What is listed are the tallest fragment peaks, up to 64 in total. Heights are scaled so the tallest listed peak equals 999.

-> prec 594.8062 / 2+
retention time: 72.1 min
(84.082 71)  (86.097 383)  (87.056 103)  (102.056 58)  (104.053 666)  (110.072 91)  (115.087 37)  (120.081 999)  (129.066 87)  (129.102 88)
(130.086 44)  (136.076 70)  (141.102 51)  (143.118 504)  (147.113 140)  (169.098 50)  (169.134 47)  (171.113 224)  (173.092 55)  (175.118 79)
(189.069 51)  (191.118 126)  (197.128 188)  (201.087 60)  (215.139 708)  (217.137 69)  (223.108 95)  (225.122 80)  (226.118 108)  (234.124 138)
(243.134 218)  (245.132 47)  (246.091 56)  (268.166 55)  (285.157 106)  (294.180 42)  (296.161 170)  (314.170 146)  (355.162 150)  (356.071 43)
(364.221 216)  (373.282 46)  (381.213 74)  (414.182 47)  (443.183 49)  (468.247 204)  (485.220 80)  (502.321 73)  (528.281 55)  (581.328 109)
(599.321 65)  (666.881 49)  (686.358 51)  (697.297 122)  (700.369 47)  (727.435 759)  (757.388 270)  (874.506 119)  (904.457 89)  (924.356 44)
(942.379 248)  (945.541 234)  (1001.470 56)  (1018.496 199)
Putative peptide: AVNFGTAFSFK
Confidence in the match: 99%
Competing matches: n/a
PTMs: none
Precursor error: +0.3 ppm
Share of listed intensity explained: 32%
Bond coverage: 9 of 10
Taxon: Paracoccus denitrificans
Residues whose order the peaks leave open: A1-V2
Peak assignments: imm K-NH3 84.082, imm N 87.056, imm F 120.081, y1-H2O 129.102, y1-NH3 130.086, a2 143.118, y1 147.113, b2 171.113, b3 285.157, y2 294.180, y3 381.213, y4 528.281, y5 599.321, y6 700.369, y7 757.388, y8 904.457, y9-NH3 1001.470, y9 1018.496
Probably co-isolated: EIAFPQELIK/2 at m/z 594.34, with b2 243.134, b3 314.170, y3 373.282, y4 502.321, y6 727.435, y7 874.506, y8 945.541

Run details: Sample organism: Paracoccus denitrificans SD1. The study asks which enzymes let Paracoccus denitrificans grow on the PET monomer ethylene glycol. Label-free whole-cell proteomics compared cells grown on ethylene glycol with cells grown on glyoxylate, and also profiled laboratory-evolved strains grown on ethylene glycol. Recorded for this sample: material: cells. Peptides were produced with trypsin as the protease. The fragmentation method was HCD, and the measurements were made on Orbitrap Exploris 480.